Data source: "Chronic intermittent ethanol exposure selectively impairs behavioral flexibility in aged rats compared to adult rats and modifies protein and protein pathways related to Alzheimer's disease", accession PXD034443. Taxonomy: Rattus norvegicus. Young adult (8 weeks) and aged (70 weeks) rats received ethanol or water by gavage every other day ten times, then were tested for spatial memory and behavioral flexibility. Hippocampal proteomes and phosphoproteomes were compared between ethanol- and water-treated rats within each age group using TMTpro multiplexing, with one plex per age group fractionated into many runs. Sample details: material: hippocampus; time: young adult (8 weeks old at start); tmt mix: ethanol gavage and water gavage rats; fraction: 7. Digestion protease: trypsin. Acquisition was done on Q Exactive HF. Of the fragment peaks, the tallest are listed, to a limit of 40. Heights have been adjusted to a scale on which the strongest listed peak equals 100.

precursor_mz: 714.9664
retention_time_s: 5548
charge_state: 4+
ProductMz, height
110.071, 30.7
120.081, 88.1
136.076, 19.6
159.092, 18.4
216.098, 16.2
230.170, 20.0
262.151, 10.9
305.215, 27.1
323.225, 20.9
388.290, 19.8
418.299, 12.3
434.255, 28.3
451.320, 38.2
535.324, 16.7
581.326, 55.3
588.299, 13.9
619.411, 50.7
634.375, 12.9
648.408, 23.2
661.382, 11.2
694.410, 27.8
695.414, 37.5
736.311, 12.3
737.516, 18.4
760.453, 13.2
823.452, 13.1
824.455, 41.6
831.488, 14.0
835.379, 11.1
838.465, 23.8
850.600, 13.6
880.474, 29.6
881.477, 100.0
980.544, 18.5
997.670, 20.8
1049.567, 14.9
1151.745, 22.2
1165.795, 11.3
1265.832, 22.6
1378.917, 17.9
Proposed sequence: [TMTpro]-K[TMTpro]IFPGLILSDIK[TMTpro]PAK[TMTpro]
Confidence: 0.90
Other candidates: none
Precursor error: +0.2 ppm
Share of listed intensity explained: 27%
Bonds covered: 6 of 14
Source protein: Adenylate cyclase type 1 (Adcy1, A0ABK0LB28)
Protein positions: 482-496
Protein's organism: Rattus norvegicus
Labelled peaks:
120.08,immonium F
305.22,intact tag
451.32,y1
619.41,y3
737.52,b1
850.60,b2
997.67,b3
1151.75,b5